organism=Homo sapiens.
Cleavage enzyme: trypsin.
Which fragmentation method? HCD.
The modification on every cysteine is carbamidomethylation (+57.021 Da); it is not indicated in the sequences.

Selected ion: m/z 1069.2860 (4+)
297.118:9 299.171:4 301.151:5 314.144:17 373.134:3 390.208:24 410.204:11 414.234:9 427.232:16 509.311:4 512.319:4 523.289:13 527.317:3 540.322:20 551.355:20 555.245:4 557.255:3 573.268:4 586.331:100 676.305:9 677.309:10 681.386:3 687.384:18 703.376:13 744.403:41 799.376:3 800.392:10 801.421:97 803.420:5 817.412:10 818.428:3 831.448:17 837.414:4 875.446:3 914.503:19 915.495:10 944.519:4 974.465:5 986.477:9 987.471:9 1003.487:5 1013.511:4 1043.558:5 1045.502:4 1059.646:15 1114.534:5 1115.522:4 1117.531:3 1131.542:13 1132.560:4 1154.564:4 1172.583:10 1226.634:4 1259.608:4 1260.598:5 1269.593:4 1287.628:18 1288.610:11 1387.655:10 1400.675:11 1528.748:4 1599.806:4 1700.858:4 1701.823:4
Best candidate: QGQIIYNWQGAQSTQDEVAASAILTAQLDEELGGTPVQSR as its M+1 isotope
How sure: 90%
Modified residues: none | Formula: C183H290N52O66 | Calculated monoisotopic mass: 4272.0935 Da | Protein: Gelsolin (GSN, P06396) | Protein's organism: Homo sapiens | Precursor neutral mass: 4273.115 Da (M+1 peak)
What each peak is: b3-NH3+ = 297.12, GQI internal = 299.17, TAQ internal = 301.15, b3+ = 314.14, QDE internal = 373.13, y3+ = 390.21, b4-NH3+ = 410.20, LTAQ internal = 414.23, b4+ = 427.23, a5+ = 512.32, b5-NH3+ = 523.29, b5+ = 540.32, y5+ = 586.33, y6+ = 687.38, b6+ = 703.38, y7+ = 744.40, y15++ = 800.39, y8+ = 801.42, b7+ = 817.41, y9+ = 914.50, b8-NH3+ = 986.48, b8+ = 1003.49, y10+ = 1043.56, b9-NH3+ = 1114.53, b9+ = 1131.54, y11-H2O+ = 1154.56, y11+ = 1172.58, b11+ = 1259.61, y12-H2O+ = 1269.59, y12+ = 1287.63, b12+ = 1387.66, y13+ = 1400.68, y14+ = 1528.75, y15+ = 1599.81, y16+ = 1700.86